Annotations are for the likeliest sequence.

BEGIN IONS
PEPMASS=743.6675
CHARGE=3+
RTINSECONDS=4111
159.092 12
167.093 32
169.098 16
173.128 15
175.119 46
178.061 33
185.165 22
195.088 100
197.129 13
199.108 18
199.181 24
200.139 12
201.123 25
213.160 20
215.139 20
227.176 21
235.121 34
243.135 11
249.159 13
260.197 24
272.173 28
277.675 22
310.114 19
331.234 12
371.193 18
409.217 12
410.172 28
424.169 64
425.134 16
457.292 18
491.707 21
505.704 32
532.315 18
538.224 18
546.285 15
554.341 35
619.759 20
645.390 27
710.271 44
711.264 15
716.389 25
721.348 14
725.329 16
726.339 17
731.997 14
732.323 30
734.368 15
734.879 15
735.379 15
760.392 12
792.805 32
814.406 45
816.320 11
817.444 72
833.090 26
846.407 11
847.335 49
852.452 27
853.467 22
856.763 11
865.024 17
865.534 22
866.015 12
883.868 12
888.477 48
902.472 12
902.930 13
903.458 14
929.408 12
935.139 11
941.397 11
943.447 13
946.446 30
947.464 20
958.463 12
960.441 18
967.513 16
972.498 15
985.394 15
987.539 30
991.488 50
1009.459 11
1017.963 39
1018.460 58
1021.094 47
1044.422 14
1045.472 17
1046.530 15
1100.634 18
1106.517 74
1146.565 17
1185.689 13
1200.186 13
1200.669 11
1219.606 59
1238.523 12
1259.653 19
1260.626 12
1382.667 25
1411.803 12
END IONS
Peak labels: 260.197 (y2+ +LK); 331.234 (y3+ +A); 532.315 (y5+ +SN); 645.390 (y6+ +L); 817.444 (y8+ +GD); 409.217 (y8++); 991.488 (y9+ +C(+71.04)); 1106.517 (y10+ +D); 1219.606 (y11+ +L); 1382.667 (y12+ +Y); 902.930 (y16++); 960.441 (y17++ +D); 1017.963 (y18++ +D); 195.088 (b2+ +GH); 310.114 (b3+ +D); 425.134 (b4+ +D); 538.224 (b5+ +L); 710.271 (b7+ +GD); 847.335 (b8+ +H); 424.169 (b8++); 505.704 (b9++ +Y); 1238.523 (b11+ +LD); 619.759 (b11++); 792.805 (b14++ +C(+71.04)GD); 985.394 (b18++); 1009.459 (y18-NH3++); 883.868 (b16-H2O++); 167.093 (a2+); 1018.460 (y18++ isotope)
Peptide: GHDDLGDHYLDC(+71.04)GDLSNALK
ID confidence: 85%
Calculated monoisotopic mass: 2227.9804 Da
Explained intensity: 41%
Organism: Homo sapiens

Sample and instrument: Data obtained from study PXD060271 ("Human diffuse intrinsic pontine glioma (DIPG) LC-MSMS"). The sample under study is from Homo sapiens. Sample conditions: material: cells; extract: anti-Flag immunoprecipitation. The proteins underwent trypsin digestion. MS2 spectra: HCD, acquired on Q Exactive HF.